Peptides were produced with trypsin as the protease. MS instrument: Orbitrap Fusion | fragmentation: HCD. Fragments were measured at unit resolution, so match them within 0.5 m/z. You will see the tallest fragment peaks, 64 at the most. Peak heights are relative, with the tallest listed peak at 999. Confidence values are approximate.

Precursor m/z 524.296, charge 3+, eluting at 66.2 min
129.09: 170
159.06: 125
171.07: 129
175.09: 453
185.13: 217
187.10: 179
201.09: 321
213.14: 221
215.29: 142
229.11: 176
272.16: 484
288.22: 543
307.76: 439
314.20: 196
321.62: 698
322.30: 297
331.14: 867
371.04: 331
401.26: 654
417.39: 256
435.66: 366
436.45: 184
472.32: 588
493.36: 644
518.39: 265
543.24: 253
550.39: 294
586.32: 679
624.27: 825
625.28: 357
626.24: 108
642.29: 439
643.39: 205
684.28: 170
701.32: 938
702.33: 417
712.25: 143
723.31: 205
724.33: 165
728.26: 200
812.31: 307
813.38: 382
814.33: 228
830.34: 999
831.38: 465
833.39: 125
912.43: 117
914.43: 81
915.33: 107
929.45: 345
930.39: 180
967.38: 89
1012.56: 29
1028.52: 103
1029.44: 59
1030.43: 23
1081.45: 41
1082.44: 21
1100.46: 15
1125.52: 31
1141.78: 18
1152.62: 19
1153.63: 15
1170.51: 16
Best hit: [Carbamyl]-MRVLVVEDNALLR [probable, 85%]; or something else [unlikely, 15%]
Explained intensity: 64%; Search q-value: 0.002; Neutral mass: 1569.866 Da
Peak annotations:
m/z 830.34: y7
m/z 701.32: y6
m/z 331.14: b2
m/z 321.62: b5^2
m/z 586.32: y5
m/z 401.26: y3
m/z 493.36: b8^2
m/z 472.32: y4
m/z 288.22: y2
m/z 272.16: b4^2
m/z 831.38: y7 isotope
m/z 175.09: y1
m/z 642.29: b11^2 or b5
m/z 702.33: y6 isotope
m/z 435.66: b7^2
m/z 929.45: y8
m/z 371.04: b6^2
m/z 201.09: y3^2
m/z 550.39: b9^2
m/z 518.39: precursor-H2O^3
m/z 543.24: b4
m/z 930.39: y8 isotope
m/z 912.43: y8-NH3
m/z 1028.52: y9
m/z 1029.44: y9 isotope
m/z 1081.45: b9-H2O
m/z 1082.44: b9-H2O isotope
m/z 1141.78: y10
m/z 1170.51: b10